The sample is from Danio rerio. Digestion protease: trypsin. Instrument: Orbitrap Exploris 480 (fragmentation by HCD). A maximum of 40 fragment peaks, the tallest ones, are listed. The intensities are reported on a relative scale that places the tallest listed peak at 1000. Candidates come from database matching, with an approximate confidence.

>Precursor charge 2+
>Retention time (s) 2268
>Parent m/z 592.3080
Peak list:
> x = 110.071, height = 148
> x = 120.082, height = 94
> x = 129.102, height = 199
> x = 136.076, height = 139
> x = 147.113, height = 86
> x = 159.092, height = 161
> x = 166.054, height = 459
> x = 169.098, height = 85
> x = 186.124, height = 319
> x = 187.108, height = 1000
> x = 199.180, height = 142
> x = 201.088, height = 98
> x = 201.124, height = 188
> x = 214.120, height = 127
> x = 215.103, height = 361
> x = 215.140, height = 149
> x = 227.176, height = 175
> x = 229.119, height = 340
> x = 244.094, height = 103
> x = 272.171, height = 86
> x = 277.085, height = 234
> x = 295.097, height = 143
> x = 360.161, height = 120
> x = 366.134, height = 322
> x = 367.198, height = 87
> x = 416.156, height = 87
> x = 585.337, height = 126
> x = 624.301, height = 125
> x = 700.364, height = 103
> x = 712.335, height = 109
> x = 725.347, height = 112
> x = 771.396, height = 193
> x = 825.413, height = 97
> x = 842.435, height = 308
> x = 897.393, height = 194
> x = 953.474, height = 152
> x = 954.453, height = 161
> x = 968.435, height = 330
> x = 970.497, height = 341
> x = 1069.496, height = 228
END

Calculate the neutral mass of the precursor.
The value is 1182.601 Da, the product of (m/z − 1.00728) and 2.

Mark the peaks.
- 186.124: a2
- 214.120: b2
- 272.171: y2
- 585.337: y5
- 700.364: y6
- 771.396: y7
- 825.413: y8-NH3
- 842.435: y8
- 953.474: y9-NH3
- 970.497: y9

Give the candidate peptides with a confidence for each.
NVQAADEALPR
Match probability: 99%

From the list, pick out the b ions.
b2.

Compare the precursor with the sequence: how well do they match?
The calculated m/z equals 592.3069; accordingly, the error equals +1.8 ppm.